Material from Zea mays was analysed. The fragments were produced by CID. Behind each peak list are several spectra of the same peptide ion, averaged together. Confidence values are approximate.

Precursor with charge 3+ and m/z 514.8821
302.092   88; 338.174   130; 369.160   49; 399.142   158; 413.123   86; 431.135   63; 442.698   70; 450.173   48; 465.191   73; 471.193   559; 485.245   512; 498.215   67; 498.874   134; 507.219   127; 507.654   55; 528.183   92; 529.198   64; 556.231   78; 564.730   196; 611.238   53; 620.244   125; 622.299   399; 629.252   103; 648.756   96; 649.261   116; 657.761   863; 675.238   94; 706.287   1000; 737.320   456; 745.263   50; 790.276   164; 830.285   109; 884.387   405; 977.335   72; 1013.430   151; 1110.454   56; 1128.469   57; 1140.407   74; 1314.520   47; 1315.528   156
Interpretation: MPGEDEFDHFYR (99%)
Modified residues: none
Chemical formula: C69H91N17O22S
Share of listed intensity explained: 83%
Peak labels:
  302.09 int GED
  338.17 y2
  369.16 y5^2
  399.14 int PGED
  431.14 int GEDE
  442.70 y6^2
  471.19 y11^3
  485.25 y3
  498.22 y7-H2O^2
  507.22 y7^2
  528.18 int PGEDE
  529.20 int EFDH
  564.73 y8^2
  620.24 y9-H2O^2
  622.30 y4
  629.25 y9^2
  648.76 y10-H2O^2
  649.26 y10-H2O^2 M+1
  657.76 y10^2
  706.29 y11^2
  737.32 y5
  884.39 y6
  1013.43 y7
  1110.45 y8-H2O
  1128.47 y8
  1314.52 y10